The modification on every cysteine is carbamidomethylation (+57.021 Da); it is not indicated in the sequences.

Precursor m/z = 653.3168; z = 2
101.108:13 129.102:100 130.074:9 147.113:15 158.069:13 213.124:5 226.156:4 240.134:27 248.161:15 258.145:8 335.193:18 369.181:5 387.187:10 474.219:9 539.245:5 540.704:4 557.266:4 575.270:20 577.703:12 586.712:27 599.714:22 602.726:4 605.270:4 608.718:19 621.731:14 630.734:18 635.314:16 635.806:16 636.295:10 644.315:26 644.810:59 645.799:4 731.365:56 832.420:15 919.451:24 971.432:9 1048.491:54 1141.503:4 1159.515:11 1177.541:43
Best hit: KEESTPNNASTK (confidence 0.99)
Modifications: none
Molecular formula: C52H88N16O23
Theoretical neutral mass: 1304.6208 Da
Matched intensity: 73%
Cleavages seen: 8 of 11
Ion assignments:
ion	m/z
a1+	101.108
y1-H2O+	129.102
y1+	147.113
b2-H2O+	240.134
y2+	248.161
b2+	258.145
y3+	335.193
b3-H2O+	369.181
b3+	387.187
b4+	474.219
b5-H2O+	557.266
b5+	575.270
precursor-H2O++	644.315
precursor-NH3++	644.810
y7+	731.365
y8+	832.420
y9+	919.451
b9+	971.432
y10+	1048.491
b11-H2O+	1141.503
b11+	1159.515
y11+	1177.541

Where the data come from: Organism of origin: Homo sapiens. Sample details: material: glioblastoma cell line cells. Peptide fragmentation: HCD.